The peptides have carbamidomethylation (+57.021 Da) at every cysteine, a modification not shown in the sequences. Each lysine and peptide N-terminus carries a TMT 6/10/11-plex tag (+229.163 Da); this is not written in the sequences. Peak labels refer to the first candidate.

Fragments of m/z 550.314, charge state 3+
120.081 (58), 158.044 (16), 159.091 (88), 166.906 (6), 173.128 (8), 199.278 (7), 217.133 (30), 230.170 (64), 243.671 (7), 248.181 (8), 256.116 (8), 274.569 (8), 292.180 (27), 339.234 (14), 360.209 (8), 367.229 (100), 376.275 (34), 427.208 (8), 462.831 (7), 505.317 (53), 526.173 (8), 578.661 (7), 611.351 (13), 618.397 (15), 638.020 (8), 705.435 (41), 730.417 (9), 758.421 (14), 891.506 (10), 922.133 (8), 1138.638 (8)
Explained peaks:
120.08	immonium F
159.09	immonium W
230.17	intact tag
339.23	a1
367.23	b1
376.28	y1
505.32	y2
611.35	b3
618.40	y3
705.44	y4
758.42	b4
891.51	y5
Proposed peptide: HPFFWSLEK
Estimated probability: 0.99
PTMs: only the fixed ones
Elemental formula: C76[13C]8H119N15[15N]2O17
Share of listed intensity explained: 72%
Cleavages seen: 7 of 8
Protein's organism: Homo sapiens
Residues whose order the peaks leave open: P2-F3

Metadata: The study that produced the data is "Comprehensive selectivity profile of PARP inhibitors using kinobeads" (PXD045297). Sampled organism(s): Homo sapiens. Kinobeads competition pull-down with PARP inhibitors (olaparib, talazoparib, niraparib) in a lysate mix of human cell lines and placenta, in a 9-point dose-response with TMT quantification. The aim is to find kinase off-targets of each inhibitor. Sample conditions: material: lysate mix of HEK293, K-562, HepG2 cells and placenta; method: kinobeads pull-down, TMT labelled. Proteins were digested with trypsin.